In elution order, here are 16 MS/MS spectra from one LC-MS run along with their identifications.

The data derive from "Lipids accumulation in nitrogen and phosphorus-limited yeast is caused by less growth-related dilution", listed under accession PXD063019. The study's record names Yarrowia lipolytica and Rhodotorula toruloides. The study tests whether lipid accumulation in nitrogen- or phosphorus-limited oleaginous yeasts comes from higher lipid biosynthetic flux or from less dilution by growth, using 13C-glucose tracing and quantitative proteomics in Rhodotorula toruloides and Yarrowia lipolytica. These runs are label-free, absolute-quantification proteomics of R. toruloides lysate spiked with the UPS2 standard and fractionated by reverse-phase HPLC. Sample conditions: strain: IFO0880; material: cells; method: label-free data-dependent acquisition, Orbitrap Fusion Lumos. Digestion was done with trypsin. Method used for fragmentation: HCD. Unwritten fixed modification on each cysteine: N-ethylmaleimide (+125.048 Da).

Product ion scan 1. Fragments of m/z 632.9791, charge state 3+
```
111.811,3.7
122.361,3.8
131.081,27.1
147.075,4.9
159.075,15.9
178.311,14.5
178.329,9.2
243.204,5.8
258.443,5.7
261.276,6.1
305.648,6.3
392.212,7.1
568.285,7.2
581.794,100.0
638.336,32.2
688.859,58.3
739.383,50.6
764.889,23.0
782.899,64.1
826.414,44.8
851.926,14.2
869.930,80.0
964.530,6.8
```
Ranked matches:
#1 SASSSTTLPTSTSSRPSSR (90%)
Molecular formula: C74H129N25O33
Matched intensity: 80%
Observed mass: 1895.915 Da
Residues whose order the peaks leave open: S1-A2, P9-R19
Peak labels:
ion	m/z
y11++	581.794
y17++	869.930
y15++	782.899
y13++	688.859
y14++	739.383
y16++	826.414
y12++	638.336
a2	131.081
b2	159.075

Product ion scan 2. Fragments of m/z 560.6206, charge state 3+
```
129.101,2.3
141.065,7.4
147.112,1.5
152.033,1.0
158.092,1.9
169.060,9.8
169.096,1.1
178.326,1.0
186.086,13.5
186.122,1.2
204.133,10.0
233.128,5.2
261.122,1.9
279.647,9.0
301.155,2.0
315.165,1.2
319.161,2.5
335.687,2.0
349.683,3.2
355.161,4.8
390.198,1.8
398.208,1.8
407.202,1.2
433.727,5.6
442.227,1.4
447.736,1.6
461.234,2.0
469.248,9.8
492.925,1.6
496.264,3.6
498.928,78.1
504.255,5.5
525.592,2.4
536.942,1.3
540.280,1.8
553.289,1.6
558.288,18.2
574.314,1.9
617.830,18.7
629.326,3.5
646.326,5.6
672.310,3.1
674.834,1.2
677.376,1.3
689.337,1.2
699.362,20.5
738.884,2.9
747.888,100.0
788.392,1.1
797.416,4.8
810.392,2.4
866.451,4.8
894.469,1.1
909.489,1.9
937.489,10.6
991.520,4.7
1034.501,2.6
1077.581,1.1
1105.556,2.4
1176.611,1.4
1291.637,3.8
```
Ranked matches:
#1 ANPYSRPPPAAPAADGK (99%)
Molecular formula: C74H114N22O23
Matched intensity: 82%
Observed mass: 1678.840 Da
Residues whose order the peaks leave open: P9-A10
Peak labels:
ion	m/z
y15++	747.888
y15+++	498.928
y14++	699.362
y13++	617.830
y6	558.288
b2	186.086
y2	204.133
b2-NH3	169.060
y6++	279.647
int(PYSR)	504.255
int(PY-CO)	233.128
y9	797.416
int(PAAD)	355.161
y11	991.520
y11++	496.264
y7	629.326
b6-NH3	672.310
y15-H2O++	738.884
b10-NH3	1034.501
y3	319.161
y1-H2O	129.101
y5	461.234
a2	158.092
y12++	574.314
int(PY)	261.122
y6-H2O	540.280
y4	390.198
y10++	447.736
y1	147.112
b8++	442.227
y16+++	536.942
y7++	315.165
int(YSR)	407.202
y2-H2O	186.122
b6	689.337
int(PA)	169.096
y10	894.469

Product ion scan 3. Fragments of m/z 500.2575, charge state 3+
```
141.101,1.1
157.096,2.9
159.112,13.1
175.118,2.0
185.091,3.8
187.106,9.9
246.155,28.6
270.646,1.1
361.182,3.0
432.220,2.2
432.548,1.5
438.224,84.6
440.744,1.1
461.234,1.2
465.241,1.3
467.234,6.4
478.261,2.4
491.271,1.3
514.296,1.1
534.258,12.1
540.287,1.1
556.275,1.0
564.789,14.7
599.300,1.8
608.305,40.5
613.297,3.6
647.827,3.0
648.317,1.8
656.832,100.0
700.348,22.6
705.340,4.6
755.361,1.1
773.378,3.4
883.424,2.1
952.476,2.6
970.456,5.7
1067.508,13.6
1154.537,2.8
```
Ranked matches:
#1 VSPSQARPSLDDAR (99%)
Molecular formula: C61H103N21O23
Matched intensity: 85%
Species: Rhodotorula toruloides
Observed mass: 1497.751 Da
Residues whose order the peaks leave open: Q5-A6, P8-D11
Peak labels:
ion	m/z
y12++	656.832
y12+++	438.224
y11++	608.305
y2	246.155
y13++	700.348
y10++	564.789
a2	159.112
b2	187.106
y13+++	467.234
int(SP)	185.091
y7	773.378
y12-H2O++	647.827
y3	361.182
int(SP-CO)	157.096
y1	175.118
y12-NH3++	648.317
y11-H2O++	599.300
y8++	465.241
y7-H2O	755.361
int(PSQAR)	540.287
y10-NH3++	556.275

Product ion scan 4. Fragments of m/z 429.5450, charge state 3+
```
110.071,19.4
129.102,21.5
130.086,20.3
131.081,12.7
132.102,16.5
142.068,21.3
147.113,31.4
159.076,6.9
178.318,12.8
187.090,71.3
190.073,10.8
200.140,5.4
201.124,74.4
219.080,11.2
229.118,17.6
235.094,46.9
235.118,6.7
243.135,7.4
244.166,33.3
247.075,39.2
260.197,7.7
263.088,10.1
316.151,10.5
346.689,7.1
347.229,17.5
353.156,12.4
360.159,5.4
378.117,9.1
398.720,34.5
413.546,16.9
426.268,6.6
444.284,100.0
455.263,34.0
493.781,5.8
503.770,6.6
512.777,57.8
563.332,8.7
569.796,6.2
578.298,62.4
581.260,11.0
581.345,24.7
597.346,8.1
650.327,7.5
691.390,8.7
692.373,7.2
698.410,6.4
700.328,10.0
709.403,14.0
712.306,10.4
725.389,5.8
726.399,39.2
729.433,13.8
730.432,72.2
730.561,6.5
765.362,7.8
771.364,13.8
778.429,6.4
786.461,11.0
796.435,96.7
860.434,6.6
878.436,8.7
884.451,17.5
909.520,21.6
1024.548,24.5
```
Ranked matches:
#1 MMDLSQHPSIK (99%)
Molecular formula: C54H91N15O17S2
Matched intensity: 64%
Species: Rhodotorula toruloides
Observed mass: 1285.613 Da
Residues whose order the peaks leave open: none
Peak labels:
ion	m/z
y4	444.284
y7	796.435
int(LS)	201.124
y10++	578.298
y9++	512.777
a2	235.094
int(MD)	247.075
y7++	398.720
y8++	455.263
y1	147.113
y5	581.345
y9	1024.548
y8	909.520
y1-H2O	129.102
y1-NH3	130.086
imm(H)	110.071
int(DL)	229.118
y3	347.229
y6	709.403
int(SQH)	353.156
int(MD-CO)	219.080
int(DLS)	316.151
b2	263.088
b3	378.117
y6-H2O	691.390
y5-H2O	563.332
y2	260.197
y6-NH3	692.373
y6-NH3++	346.689
y9-H2O++	503.770
y4-H2O	426.268
y7-H2O	778.429
int(MDL)	360.159

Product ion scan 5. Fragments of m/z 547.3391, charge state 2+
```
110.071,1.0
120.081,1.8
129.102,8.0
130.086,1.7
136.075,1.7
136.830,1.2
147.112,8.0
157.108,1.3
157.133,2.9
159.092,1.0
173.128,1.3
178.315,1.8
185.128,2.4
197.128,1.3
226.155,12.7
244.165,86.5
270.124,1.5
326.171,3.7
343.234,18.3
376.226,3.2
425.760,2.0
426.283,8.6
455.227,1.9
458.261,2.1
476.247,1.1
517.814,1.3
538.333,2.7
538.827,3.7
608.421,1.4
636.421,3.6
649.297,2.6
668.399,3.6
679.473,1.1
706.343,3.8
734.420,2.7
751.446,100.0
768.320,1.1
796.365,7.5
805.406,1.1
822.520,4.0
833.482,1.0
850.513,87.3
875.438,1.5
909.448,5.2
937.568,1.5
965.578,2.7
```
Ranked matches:
#1 RLGVPIDVPK (99%)
Molecular formula: C50H88N14O13
Matched intensity: 88%
Observed mass: 1092.664 Da
Residues whose order the peaks leave open: L2-V4, P5-I6
Peak labels:
ion	m/z
b7	751.446
b8	850.513
y2	244.165
y3	343.234
y2-H2O	226.155
b4	426.283
y1-H2O	129.102
y1	147.112
a8	822.520
precursor-NH3++	538.827
int(PID)	326.171
y6	668.399
b6	636.421
b7++	376.226
precursor-H2O++	538.333
b7-NH3	734.420
y4	458.261
b8++	425.760
y1-NH3	130.086
y9	937.568
a6	608.421
int(VP)	197.128
b8-NH3	833.482

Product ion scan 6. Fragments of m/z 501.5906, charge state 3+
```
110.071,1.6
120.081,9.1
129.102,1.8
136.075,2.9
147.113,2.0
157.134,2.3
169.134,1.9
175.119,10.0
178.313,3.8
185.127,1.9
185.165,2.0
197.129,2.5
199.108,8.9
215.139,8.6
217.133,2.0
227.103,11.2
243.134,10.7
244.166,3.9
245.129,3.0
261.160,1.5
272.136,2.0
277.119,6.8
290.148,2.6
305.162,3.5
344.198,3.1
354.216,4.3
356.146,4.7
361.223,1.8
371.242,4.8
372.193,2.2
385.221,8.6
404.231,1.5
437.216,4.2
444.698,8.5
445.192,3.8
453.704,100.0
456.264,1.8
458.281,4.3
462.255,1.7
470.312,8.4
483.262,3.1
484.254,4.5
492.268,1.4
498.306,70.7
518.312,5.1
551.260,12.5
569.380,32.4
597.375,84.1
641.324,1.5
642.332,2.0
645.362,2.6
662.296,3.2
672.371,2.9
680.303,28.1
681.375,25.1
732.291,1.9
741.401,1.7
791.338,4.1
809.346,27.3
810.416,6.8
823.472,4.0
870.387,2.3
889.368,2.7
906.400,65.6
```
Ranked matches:
#1 RDLLVPEENFDR (99%)
Molecular formula: C65H103N19O22
Matched intensity: 79%
Observed mass: 1501.750 Da
Residues whose order the peaks leave open: R1-D2
Peak labels:
ion	m/z
y7++	453.704
b5	597.375
b4	498.306
y7	906.400
a5	569.380
y5	680.303
y6	809.346
y4	551.260
int(PE)	227.103
y1	175.119
imm(F)	120.081
int(PE-CO)	199.108
b3	385.221
y7-H2O++	444.698
a4	470.312
int(PEE)	356.146
y3	437.216
y6-H2O	791.338
b7	823.472
y7-NH3++	445.192
y5-H2O	662.296
y7-NH3	889.368
y2	290.148
int(VP)	197.129
b2	272.136
int(PEENFD)	732.291
int(VP-CO)	169.134

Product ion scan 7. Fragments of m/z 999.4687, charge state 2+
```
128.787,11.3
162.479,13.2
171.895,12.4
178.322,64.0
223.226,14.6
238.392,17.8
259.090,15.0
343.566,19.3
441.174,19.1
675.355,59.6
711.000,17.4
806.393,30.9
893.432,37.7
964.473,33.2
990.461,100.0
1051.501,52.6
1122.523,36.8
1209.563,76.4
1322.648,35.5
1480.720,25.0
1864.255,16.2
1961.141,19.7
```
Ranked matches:
#1 QAGSSSGTLSASASMPNFAAR (90%)
Molecular formula: C81H132N26O31S
Matched intensity: 67%
Species: Rhodotorula toruloides
Observed mass: 1996.923 Da
Residues whose order the peaks leave open: Q1-S6, G7-T8, P16-R21
Peak labels:
ion	m/z
precursor-H2O++	990.461
y12	1209.563
y6	675.355
y10	1051.501
y8	893.432
y11	1122.523
y13	1322.648
y9	964.473
y7	806.393
y15	1480.720

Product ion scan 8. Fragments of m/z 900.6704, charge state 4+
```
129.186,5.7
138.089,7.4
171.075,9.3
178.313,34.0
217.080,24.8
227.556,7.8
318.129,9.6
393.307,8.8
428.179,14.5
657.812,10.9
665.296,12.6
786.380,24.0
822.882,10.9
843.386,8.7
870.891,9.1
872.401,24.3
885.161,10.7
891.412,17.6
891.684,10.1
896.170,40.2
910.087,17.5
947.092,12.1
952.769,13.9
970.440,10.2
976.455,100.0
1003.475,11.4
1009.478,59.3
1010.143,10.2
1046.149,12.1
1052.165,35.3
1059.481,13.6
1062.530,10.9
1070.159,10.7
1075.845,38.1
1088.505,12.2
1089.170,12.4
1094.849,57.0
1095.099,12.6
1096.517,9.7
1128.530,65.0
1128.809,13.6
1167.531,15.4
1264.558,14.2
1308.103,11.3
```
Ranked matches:
#1 TDTGAQVAQLSGHTDSVTSVGWSHDGGLVATGGMDGK (90%)
Molecular formula: C149H235N45O57S
Matched intensity: 69%
Observed mass: 3598.652 Da
Residues whose order the peaks leave open: T1-D2, G12-H13, T14-D15, S16-V20, G21-S23, H24-D25, G26-A30, T31-K37
Peak labels:
ion	m/z
y30+++	976.455
y35+++	1128.530
y31+++	1009.478
y34+++	1094.849
precursor-H2O++++	896.170
y33+++	1075.845
y32+++	1052.165
b2	217.080
b9	872.401
y28+++	910.087
y24++	1167.531
b5-H2O	428.179
y26++	1264.558
y29+++	952.769
y22++	1059.481
y7	665.296
y27++	1308.103
y14++	657.812
y12	1062.530
y17++	822.882
b3	318.129
y26+++	843.386

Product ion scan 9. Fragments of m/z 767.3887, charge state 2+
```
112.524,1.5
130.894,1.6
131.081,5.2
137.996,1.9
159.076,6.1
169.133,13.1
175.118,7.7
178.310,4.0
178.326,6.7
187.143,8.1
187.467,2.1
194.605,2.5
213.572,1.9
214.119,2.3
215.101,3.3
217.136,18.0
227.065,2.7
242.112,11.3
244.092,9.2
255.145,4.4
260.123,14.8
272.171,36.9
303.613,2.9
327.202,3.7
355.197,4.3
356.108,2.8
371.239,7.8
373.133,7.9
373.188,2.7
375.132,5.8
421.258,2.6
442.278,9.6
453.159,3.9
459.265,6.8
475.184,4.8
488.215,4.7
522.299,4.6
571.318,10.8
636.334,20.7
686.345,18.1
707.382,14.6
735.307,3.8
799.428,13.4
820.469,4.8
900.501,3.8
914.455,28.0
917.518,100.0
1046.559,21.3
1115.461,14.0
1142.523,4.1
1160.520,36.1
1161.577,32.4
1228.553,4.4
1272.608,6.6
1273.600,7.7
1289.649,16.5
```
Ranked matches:
#1 LMQDEPLANTFVR (99%)
Molecular formula: C67H108N18O21S
Matched intensity: 48%
Observed mass: 1532.763 Da
Residues whose order the peaks leave open: L1-M2, A8-N9, F11-V12
Peak labels:
ion	m/z
y8	917.518
y10	1161.577
y9	1046.559
y11-H2O++	636.334
a2	217.136
y11	1289.649
y6	707.382
int(QD)	244.092
int(QDE)	373.133
y1	175.118
y8++	459.265
y11-NH3	1272.608
int(MQD)	375.132
y7	820.469
b4	488.215
y4	522.299
y8-NH3	900.501
b3	373.188
y3	421.258

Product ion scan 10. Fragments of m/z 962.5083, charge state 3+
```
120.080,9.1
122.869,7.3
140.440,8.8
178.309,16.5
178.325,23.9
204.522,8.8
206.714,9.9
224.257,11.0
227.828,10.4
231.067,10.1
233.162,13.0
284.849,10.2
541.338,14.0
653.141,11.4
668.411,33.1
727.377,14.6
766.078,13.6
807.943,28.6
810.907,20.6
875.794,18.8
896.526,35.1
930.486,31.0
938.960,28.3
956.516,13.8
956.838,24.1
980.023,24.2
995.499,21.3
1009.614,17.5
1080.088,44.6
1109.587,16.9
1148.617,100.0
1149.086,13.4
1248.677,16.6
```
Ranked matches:
#1 FIESIHSLVASSPHDQQIVEPVVTPR (90%)
Molecular formula: C129H205N35O40
Matched intensity: 75%
Species: Rhodotorula toruloides
Observed mass: 2884.503 Da
Residues whose order the peaks leave open: F1-I2, S4-I5, S7-L8, A10-S12, P13-D15, V19-E20, P21-R26
Peak labels:
ion	m/z
y21++	1148.617
y20++	1080.088
y8	896.526
y6	668.411
y17++	930.486
y14++	807.943
b17++	938.960
y18++	980.023
precursor-NH3+++	956.838
b18++	995.499
b15++	810.907
y24+++	875.794
y9	1009.614
y23++	1248.677
b6	727.377
precursor-H2O+++	956.516
b21-H2O++	1149.086
a2	233.162
imm(F)	120.080

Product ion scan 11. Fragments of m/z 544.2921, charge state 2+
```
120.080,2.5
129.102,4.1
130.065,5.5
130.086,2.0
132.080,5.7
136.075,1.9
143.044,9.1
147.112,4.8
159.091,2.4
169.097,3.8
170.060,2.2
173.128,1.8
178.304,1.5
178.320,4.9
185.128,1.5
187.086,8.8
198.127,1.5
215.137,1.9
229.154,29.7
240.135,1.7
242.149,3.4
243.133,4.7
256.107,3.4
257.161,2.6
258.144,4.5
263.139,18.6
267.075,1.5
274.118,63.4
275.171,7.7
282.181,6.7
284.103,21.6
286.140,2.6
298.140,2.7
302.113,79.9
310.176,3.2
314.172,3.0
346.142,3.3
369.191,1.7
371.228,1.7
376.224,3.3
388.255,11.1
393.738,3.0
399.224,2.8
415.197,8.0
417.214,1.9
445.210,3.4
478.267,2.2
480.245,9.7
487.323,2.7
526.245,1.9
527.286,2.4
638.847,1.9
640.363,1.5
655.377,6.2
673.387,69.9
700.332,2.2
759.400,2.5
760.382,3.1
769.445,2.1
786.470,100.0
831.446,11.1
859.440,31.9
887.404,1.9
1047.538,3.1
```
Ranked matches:
#1 DWIEGVLQK (99%)
Molecular formula: C50H78N12O15
Matched intensity: 67%
Observed mass: 1086.570 Da
Residues whose order the peaks leave open: D1-W2, E4-G5
Peak labels:
ion	m/z
y7	786.470
b2	302.113
y6	673.387
a2	274.118
b2-H2O	284.103
y3	388.255
b3	415.197
y2	275.171
y6-H2O	655.377
y1	147.112
int(IE)	243.133
y2-NH3	258.144
y1-H2O	129.102
int(LQ)	242.149
y7++	393.738
int(IEGV)	399.224
y4	487.323
y2-H2O	257.161
int(EGV)	286.140
imm(W)	159.091
y8-NH3++	478.267
b6	700.332
y7-NH3	769.445
y1-NH3	130.086
int(IE-CO)	215.137
y3-NH3	371.228

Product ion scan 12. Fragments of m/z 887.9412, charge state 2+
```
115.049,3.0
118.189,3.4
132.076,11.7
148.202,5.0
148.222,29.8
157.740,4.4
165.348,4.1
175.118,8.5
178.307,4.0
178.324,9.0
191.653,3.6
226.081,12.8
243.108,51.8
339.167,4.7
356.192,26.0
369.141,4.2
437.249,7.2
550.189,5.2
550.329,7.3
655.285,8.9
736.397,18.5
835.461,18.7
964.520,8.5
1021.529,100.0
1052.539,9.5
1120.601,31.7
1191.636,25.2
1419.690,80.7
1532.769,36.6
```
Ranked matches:
#1 NQICAVGEVGEIYVR (99%)
Molecular formula: C77H123N21O25S
Matched intensity: 81%
Observed mass: 1773.868 Da
Residues whose order the peaks leave open: N1-Q2, G7-E8, G10-E11, Y13-V14
Peak labels:
ion	m/z
y9	1021.529
y12	1419.690
b2	243.108
y13	1532.769
y10	1120.601
b3	356.192
y11	1191.636
y7	835.461
y6	736.397
b2-NH3	226.081
b5	655.285
y1	175.118
y4	550.329
y3	437.249
b3-NH3	339.167

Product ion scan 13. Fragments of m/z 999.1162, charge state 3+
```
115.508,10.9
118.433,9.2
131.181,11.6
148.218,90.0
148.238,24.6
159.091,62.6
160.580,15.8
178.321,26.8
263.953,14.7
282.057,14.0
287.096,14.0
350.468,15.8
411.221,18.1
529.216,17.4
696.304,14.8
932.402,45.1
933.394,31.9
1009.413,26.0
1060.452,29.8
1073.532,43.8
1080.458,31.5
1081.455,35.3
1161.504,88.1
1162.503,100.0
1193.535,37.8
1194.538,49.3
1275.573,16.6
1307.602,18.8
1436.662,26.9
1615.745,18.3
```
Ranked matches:
#1 AEWPEHMQALLENGDITQDQYDTYK (90%)
Molecular formula: C131H191N33O46S
Matched intensity: 56%
Observed mass: 2994.327 Da
Residues whose order the peaks leave open: A1-Q8, L11-I16, D19-D22, T23-K25
Peak labels:
ion	m/z
y9 isotope	1162.503
y9	1161.504
imm(W)	159.091
b10 isotope	1194.538
y7	932.402
b10	1193.535
b9 isotope	1081.455
b9	1080.458
y8	1060.452
b8	1009.413
y3	411.221
int(NGD)	287.096

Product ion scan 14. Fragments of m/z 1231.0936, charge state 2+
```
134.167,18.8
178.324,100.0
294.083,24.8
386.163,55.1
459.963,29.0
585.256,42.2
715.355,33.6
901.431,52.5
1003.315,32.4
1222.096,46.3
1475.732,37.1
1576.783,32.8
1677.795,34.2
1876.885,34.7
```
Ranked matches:
#1 (ac)-ASNAQAAQTTSSSLSLWFQQHR (90%)
Molecular formula: C105H161N33O36
Matched intensity: 44%
Observed mass: 2460.173 Da
Residues whose order the peaks leave open: A1-A4, Q5-A6, A7-T9, S11-L16, F18-R22
Peak labels:
ion	m/z
b4	386.163
y6	901.431
b6	585.256
y12	1475.732
y5	715.355
y13	1576.783

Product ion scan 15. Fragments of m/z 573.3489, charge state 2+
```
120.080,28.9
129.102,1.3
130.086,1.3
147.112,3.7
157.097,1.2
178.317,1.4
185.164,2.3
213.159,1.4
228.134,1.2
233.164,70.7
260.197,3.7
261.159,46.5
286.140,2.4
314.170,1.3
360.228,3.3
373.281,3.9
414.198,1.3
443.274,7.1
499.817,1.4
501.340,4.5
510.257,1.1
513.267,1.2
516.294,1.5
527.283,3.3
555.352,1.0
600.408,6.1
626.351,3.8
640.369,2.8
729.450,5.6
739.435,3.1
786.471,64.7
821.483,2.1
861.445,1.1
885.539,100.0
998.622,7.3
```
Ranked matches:
#1 FLVGEVQLLK (99%)
Molecular formula: C55H92N12O14
Matched intensity: 94%
Observed mass: 1144.683 Da
Residues whose order the peaks leave open: none
Peak labels:
ion	m/z
y8	885.539
a2	233.164
y7	786.471
b2	261.159
imm(F)	120.080
y9	998.622
y8++	443.274
y5	600.408
y6	729.450
y4	501.340
y3	373.281
y2	260.197
y1	147.112
b3	360.228
int(VGE)	286.140
int(LV-CO)	185.164
int(LV)	213.159
y9++	499.817
int(GEVQ)	414.198
y1-H2O	129.102
y1-NH3	130.086
int(VG)	157.097
int(VQ)	228.134

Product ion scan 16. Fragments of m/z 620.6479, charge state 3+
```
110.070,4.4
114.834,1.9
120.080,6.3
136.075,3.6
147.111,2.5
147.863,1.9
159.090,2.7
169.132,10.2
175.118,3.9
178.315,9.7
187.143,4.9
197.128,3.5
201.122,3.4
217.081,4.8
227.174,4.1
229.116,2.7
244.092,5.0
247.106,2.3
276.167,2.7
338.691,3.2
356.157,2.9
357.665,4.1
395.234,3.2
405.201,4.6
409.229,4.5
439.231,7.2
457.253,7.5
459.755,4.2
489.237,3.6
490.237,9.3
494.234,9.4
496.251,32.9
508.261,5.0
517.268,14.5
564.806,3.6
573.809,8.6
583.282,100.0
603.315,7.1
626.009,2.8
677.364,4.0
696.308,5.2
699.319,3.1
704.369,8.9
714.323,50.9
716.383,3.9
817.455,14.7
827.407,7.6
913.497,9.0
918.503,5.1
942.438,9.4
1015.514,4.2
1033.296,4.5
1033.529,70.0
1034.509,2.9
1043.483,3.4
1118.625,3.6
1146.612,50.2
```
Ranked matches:
#1 DQLHPLLTDLMSGYTR (99%)
Molecular formula: C81H130N22O26S
Matched intensity: 80%
Observed mass: 1858.922 Da
Residues whose order the peaks leave open: D1-Q2, L3-H4, P5-L6
Peak labels:
ion	m/z
y5	583.282
b9	1033.529
y6	714.323
b10	1146.612
y4	496.251
b7	817.455
b9++	517.268
y8	942.438
b4	494.234
b6	704.369
b10++	573.809
y7	827.407
y3	439.231
y6-H2O	696.308
b8	918.503
b2	244.092
b9-H2O++	508.261
int(TD)	217.081
y7-H2O++	405.201
b7++	409.229
imm(H)	110.070
b8++	459.755
b9-H2O	1015.514
int(LL)	227.174
y6++	357.665
y1	175.118
a10	1118.625
b10-H2O++	564.806
imm(Y)	136.075
y9	1043.483
int(DL-CO)	201.122
int(DL)	229.116
y2	276.167